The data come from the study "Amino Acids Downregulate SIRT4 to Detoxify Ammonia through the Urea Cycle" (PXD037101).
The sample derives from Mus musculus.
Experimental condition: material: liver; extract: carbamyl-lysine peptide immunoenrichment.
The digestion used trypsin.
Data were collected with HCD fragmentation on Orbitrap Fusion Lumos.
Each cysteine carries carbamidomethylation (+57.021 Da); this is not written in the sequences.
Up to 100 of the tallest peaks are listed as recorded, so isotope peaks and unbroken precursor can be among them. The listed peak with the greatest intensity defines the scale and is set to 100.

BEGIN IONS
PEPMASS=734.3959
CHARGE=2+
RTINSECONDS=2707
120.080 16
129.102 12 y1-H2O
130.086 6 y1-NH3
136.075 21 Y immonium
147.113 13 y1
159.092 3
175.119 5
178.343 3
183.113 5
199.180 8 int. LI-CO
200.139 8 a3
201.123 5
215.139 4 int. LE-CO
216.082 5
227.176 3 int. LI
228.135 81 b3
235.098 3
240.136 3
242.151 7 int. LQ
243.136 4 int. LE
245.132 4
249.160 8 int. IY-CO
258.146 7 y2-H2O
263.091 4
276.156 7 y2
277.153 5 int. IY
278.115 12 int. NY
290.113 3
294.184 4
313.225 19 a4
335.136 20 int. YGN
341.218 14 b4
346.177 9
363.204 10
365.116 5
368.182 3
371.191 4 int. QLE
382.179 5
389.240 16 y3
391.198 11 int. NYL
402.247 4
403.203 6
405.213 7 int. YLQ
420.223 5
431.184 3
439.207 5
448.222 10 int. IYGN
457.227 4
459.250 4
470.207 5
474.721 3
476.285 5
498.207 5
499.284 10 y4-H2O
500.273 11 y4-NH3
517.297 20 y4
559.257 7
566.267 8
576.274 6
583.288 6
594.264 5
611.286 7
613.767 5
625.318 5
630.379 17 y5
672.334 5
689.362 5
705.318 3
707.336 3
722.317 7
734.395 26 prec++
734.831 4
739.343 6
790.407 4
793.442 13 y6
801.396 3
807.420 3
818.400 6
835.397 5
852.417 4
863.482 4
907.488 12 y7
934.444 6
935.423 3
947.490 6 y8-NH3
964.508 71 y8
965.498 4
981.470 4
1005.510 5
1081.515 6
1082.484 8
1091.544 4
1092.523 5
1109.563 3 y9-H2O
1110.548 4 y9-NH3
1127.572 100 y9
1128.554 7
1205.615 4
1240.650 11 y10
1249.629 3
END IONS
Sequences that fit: {"GGLIYGNYLQLEK": "almost certain, 99%"}
Chemical formula: C68H106N16O20 | Calculated mass: 1466.7769 Da | Order taken from the database: G1-L3